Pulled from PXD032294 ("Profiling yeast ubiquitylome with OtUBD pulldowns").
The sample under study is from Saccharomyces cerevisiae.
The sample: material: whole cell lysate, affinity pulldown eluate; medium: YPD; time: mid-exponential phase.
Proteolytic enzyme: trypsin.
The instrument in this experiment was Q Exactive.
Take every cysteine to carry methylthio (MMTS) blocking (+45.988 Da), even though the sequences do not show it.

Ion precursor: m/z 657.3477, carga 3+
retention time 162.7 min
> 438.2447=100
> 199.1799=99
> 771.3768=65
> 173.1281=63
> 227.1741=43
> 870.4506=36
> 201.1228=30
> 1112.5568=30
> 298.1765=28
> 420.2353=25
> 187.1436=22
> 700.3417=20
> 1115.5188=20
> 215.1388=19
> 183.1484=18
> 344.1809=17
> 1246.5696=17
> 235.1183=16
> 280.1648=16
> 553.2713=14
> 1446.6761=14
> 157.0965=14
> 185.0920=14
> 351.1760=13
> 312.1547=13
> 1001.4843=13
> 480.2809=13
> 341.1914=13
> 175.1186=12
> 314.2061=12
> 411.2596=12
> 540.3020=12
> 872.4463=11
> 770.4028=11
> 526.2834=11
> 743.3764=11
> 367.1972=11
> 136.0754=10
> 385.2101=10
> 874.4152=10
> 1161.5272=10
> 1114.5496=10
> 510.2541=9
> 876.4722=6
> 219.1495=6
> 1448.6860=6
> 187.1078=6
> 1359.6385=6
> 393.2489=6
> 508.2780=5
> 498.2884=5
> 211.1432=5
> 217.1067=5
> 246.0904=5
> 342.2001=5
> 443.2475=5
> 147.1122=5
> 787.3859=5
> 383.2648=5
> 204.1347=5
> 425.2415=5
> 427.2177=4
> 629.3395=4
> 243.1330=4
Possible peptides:
1. LISPISLMNMVAFDPHGK | 99%
Chemical formula: C89H144N22O24S2
Precursor mass error: +2.4 ppm
Bond coverage: 16 of 17
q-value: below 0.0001
Taxon: Saccharomyces cerevisiae
Precursor neutral mass: 1969.021 Da
Order not shown by the fragments: none
Peak identities: 147.11 y1 +K; 204.13 y2 +G; 341.19 y3 +H; 438.24 y4 +P; 553.27 y5 +D; 700.34 y6 +F; 771.38 y7 +A; 870.45 y8 +V; 1001.48 y9 +M; 1115.52 y10 +N; 1246.57 y11 +M; 1359.64 y12 +L; 1446.68 y13 +S; 227.17 b2 +LI; 314.21 b3 +S; 411.26 b4 +P; 187.11 y2-17; 420.24 y4-18; 427.22 y8-17^2; 393.25 b4-18; 199.18 a2; 383.26 a4; 157.10 internal SP-28; 173.13 internal IS-28; 183.15 internal PI-28; 185.09 internal SP; 201.12 internal IS; 211.14 internal PI; 235.12 internal PH; 246.09 internal MN; 280.16 internal ISP-18; 298.18 internal ISP; 385.21 internal SPIS